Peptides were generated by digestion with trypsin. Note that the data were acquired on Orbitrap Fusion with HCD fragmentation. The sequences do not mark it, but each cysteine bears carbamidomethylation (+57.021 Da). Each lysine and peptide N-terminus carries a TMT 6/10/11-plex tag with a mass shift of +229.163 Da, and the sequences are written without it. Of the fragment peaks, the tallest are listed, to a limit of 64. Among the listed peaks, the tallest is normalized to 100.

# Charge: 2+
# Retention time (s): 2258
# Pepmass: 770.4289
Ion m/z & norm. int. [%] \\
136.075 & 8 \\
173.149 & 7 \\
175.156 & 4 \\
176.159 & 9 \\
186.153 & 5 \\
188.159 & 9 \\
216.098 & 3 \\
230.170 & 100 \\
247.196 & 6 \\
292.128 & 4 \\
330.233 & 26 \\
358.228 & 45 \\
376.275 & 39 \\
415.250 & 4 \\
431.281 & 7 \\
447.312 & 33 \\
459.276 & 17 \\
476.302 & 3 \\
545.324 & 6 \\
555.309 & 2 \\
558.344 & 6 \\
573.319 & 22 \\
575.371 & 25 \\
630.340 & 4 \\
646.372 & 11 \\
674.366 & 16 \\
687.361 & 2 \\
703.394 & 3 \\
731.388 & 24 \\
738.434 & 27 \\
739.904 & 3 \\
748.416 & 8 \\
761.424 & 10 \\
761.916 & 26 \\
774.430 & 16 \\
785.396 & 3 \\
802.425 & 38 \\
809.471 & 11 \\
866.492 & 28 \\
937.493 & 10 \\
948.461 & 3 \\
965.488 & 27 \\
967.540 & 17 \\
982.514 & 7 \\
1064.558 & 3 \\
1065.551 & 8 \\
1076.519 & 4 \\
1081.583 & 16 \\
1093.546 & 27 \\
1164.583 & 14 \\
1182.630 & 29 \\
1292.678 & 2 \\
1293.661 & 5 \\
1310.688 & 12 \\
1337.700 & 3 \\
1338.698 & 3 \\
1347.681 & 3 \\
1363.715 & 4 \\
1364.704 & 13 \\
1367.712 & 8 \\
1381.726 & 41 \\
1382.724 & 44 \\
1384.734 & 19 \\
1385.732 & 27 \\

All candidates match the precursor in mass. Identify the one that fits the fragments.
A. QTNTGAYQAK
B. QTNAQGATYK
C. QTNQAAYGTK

QTNTGAYQAK, candidate A. b and y ions matched to peaks: 18 for A, 8 for B and 8 for C.

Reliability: 99%
Annotated peaks:
  136.08 imm(Y)
  216.10 internal TN
  230.17 whole tag
  292.13 internal YQ
  330.23 a(1)
  358.23 b(1)
  376.28 y(1)
  431.28 a(2)
  447.31 y(2)
  459.28 b(2)
  545.32 a(3)
  555.31 b(3)-18
  558.34 y(3)-17
  573.32 b(3)
  575.37 y(3)
  646.37 a(4)
  674.37 b(4)
  703.39 a(5)
  731.39 b(5)
  738.43 y(4)
  761.42 precursor-18^2
  761.92 precursor-17^2
  774.43 a(6)
  785.40 b(6)-17
  802.43 b(6)
  809.47 y(5)
  866.49 y(6)
  937.49 a(7)
  948.46 b(7)-17
  965.49 b(7)
  967.54 y(7)
  1064.56 y(8)-17
  1065.55 a(8)
  1076.52 b(8)-17
  1081.58 y(8)
  1093.55 b(8)
  1164.58 b(9)
  1182.63 y(9)